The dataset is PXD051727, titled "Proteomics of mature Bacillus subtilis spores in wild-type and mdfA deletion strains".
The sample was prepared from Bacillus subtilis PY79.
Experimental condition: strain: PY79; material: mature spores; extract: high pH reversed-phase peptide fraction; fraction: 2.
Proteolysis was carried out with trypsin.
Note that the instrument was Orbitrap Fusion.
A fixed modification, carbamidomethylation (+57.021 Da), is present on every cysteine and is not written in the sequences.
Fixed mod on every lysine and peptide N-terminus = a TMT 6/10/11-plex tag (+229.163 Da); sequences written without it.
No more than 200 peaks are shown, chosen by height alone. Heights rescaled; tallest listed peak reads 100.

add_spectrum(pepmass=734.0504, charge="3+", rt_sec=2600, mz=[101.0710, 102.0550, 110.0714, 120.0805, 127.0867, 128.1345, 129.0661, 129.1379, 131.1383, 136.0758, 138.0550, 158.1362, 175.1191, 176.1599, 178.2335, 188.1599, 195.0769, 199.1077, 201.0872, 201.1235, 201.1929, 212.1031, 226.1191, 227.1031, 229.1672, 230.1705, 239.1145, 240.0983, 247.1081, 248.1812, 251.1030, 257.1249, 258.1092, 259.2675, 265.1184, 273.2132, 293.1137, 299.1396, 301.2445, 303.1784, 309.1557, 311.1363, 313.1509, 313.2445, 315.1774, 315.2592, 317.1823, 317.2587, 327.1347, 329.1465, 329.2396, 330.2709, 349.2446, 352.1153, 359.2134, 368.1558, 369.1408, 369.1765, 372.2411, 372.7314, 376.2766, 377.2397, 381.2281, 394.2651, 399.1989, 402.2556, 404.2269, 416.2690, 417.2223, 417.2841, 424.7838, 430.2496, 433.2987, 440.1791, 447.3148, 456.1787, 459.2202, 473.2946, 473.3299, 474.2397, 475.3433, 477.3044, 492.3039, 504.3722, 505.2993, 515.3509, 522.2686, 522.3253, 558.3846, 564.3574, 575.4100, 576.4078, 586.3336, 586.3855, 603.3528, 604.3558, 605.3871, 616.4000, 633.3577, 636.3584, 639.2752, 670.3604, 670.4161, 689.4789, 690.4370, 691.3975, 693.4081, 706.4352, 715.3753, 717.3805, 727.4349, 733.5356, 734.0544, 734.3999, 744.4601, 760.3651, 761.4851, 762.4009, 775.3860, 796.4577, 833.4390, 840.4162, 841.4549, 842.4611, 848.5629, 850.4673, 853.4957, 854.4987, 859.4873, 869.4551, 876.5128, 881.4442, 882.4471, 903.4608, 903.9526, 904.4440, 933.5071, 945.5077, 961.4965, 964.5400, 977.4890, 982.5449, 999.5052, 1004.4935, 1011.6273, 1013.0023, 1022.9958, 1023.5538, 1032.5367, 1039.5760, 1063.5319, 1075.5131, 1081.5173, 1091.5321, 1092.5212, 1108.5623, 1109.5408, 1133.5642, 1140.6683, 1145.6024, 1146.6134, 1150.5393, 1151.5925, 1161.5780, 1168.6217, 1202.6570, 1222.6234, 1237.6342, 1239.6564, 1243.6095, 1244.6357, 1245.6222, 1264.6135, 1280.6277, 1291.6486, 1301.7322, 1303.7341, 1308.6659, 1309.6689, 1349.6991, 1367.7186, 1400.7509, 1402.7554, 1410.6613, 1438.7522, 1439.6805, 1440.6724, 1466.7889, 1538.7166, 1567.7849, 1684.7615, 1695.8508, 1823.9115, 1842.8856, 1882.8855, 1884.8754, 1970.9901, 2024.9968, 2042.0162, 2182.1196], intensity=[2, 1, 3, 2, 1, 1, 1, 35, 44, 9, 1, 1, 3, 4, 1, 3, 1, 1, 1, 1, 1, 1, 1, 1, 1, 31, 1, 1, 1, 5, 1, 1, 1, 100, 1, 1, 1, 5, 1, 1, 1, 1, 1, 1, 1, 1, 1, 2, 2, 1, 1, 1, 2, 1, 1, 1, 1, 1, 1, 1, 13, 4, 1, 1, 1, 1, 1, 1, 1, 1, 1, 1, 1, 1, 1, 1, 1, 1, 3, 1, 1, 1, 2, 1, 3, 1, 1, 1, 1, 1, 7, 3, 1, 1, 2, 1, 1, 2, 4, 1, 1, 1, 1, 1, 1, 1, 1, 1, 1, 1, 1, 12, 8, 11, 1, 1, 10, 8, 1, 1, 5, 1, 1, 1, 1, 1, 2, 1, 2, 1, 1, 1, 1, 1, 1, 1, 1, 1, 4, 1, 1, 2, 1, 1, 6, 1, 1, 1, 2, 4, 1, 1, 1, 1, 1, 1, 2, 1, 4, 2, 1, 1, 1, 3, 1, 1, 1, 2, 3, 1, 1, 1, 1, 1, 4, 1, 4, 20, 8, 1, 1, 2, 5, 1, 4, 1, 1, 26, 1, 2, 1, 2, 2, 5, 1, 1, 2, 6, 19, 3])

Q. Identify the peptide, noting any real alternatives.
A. FQQEAQAEYDQTRK
Confidence in the match: confident

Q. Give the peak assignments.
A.
- y(1), 376.2766
- y(4), 761.4851
- y(5), 876.5128
- y(6), 1039.5760
- y(7), 1168.6217
- y(8), 1239.6564
- y(9), 1367.7186
- y(10), 1438.7522
- y(11), 1567.7849
- y(12), 1695.8508
- y(13), 1823.9115
- b(1), 377.2397
- b(2), 505.2993
- b(3), 633.3577
- b(4), 762.4009
- b(5), 833.4390
- b(6), 961.4965
- b(7), 1032.5367
- b(8), 1161.5780
- b(10), 1439.6805
- y(2)-NH3, 515.3509
- y(3)-NH3, 616.4000
- y(4)-NH3, 744.4601
- y(4)-H2O^2+, 372.2411
- y(4)-NH3^2+, 372.7314
- y(5)-NH3, 859.4873
- y(5)-NH3^2+, 430.2496
- y(7)-NH3, 1151.5925
- y(8)-NH3, 1222.6234
- y(9)-H2O, 1349.6991
- y(13)-H2O^2+, 903.4608
- y(13)-NH3^2+, 903.9526
- a(1), 349.2446
- a(2), 477.3044
- a(6), 933.5071
- prec^3+, 734.0544
- int(QEA-H2O), 311.1363
- int(QEA), 329.1465
- imm Q, 101.0710
- imm E, 102.0550
- imm F, 120.0805
- imm Y, 136.0758
- intact tag, 230.1705
- reporter, 128.1345
- reporter, 129.1379
- reporter, 131.1383
- b(10) isotope, 1440.6724

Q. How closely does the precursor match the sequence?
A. Computed m/z 734.0515, giving -1.5 ppm error.

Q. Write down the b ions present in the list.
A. b1, b2, b3, b4, b5, b6, b7, b8 and b10.